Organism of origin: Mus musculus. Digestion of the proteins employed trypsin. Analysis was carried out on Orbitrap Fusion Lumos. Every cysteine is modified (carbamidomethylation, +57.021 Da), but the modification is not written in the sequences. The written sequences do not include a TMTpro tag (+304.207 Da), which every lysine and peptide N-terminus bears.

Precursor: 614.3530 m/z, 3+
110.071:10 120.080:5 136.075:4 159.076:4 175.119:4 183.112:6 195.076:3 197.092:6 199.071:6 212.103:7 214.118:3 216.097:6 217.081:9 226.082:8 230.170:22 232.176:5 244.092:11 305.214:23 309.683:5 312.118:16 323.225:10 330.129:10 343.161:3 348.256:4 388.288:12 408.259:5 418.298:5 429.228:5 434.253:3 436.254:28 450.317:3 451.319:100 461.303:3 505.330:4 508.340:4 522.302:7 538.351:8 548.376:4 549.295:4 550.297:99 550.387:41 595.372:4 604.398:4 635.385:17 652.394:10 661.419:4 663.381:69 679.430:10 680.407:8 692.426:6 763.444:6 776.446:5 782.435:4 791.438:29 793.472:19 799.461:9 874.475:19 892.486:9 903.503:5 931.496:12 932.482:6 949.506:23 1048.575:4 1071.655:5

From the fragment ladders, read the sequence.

Precursor record: m/z 614.3530 | charge 3+ | neutral mass 1840.037 Da.

y series (read from the C-terminus; start 19.018, water plus a proton):
y1 451.319: +432.301 = K(+304.21)
y2 550.387: +99.068 = V
y3 679.430: +129.043 = E
y4 793.472: +114.042 = N
Taking the last y ion from MH+ leaves 1047.57 = a gap that this step does not resolve

With a proton (1.007) as the starting point, the b ladder from the N-terminus reads:
b1 436.254: +435.247 = M with the terminal +304.21
b2 550.297: +114.043 = N
b3 663.381: +113.084 = L/I
b4 791.438: +128.057 = Q
b5 892.486: +101.048 = T
b6 949.506: +57.020 = G
b7 1048.575: +99.069 = V

MNLQTGVNEVK matches; calculated mass 1840.037 Da. These steps cannot tell L from I.

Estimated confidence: firm, 99%
Matched peaks: 451.319 -> y1 +K | 550.387 -> y2 +V | 679.430 -> y3 +E | 793.472 -> y4 +N | 436.254 -> b1 +M | 550.297 -> b2 +N | 663.381 -> b3 +L | 791.438 -> b4 +Q | 892.486 -> b5 +T | 949.506 -> b6 +G | 1048.575 -> b7 +V | 661.419 -> y3-18 | 776.446 -> y4-17 | 874.475 -> b5-18 | 931.496 -> b6-18 | 932.482 -> b6-17 | 408.259 -> a1 | 522.302 -> a2 | 635.385 -> a3 | 763.444 -> a4 | 159.076 -> int. TG | 214.118 -> int. VN | 216.097 -> int. NE-28 | 226.082 -> int. NE-18 | 244.092 -> int. NE | 343.161 -> int. VNE | 305.214 -> cleaved tag